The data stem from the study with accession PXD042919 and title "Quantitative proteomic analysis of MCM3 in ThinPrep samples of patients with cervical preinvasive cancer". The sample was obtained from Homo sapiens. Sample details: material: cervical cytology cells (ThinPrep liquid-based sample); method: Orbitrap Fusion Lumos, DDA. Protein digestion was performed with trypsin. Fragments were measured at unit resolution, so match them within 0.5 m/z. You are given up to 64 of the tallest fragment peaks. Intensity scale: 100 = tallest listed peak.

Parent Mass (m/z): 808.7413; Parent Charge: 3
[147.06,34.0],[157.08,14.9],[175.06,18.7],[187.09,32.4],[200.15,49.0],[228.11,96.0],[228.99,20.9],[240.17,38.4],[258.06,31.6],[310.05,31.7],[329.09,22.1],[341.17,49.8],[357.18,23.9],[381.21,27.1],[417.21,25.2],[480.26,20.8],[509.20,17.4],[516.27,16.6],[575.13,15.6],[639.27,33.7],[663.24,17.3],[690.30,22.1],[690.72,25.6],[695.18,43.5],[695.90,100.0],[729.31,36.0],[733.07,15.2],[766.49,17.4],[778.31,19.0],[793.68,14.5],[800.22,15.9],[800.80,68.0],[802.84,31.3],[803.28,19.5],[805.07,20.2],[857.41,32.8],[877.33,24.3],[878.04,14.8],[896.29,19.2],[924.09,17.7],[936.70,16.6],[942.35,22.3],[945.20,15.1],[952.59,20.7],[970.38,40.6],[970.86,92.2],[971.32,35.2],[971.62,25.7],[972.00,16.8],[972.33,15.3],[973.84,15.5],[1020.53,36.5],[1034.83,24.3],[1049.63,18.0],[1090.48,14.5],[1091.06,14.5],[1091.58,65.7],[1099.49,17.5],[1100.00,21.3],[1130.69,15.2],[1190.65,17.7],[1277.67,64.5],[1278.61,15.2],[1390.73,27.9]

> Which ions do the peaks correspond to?
- 147.06: y1 +K
- 310.05: y2 +Y
- 381.21: y3 +A
- 480.26: y4 +V
- 877.33: y15^2+
- 942.35: y16^2+ +E
- 970.86: y17^2+ +G
- 1034.83: y18^2+ +K
- 690.30: y18^3+
- 1099.49: y19^2+ +E
- 733.07: y19^3+
- 228.11: b3 +GAV
- 357.18: b4 +E
- 800.22: b8
- 1130.69: b21-H2O^2+
- 200.15: a3
- 802.84: p-H2O^3+

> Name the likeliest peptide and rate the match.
{"GAVEKGEELSCEERNLLSVAYK": "99%"}

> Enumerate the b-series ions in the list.
b3, b4 and b8.

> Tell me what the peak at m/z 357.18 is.
Peak m/z 357.18 -> b4: the first 4 residues (GAVE), charge 1+.